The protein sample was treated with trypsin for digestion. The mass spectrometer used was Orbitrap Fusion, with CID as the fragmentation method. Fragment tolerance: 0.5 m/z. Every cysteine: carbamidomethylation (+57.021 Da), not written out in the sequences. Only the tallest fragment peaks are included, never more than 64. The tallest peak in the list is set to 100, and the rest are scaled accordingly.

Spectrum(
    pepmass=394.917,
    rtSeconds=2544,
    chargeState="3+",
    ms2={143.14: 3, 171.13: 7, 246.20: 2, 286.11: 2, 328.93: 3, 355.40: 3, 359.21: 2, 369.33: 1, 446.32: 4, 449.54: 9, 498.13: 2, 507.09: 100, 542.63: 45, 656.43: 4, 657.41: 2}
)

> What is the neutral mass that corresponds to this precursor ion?
The expression (m/z − 1.00728) × 3 evaluates to 1181.729 Da.

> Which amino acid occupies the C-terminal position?
Arginine, R.

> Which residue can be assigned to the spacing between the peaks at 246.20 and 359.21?
The gap comes to 113.01. The residue that fits is leucine or isoleucine (L/I), residue mass 113.08.

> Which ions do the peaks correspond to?
143.14: a2; 171.13: b2; 246.20: y2; 286.11: b3; 328.93: y6²⁺; 359.21: y3; 446.32: y4; 449.54: y8²⁺; 507.09: y9²⁺; 542.63: y10²⁺; 656.43: y6; 657.41: y6 M+1

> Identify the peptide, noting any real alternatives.
VADLKPISLAR
Confidence: 0.99

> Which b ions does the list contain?
b2 and b3.

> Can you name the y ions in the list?
y2, y3, y4, y6, y8, y9 and y10.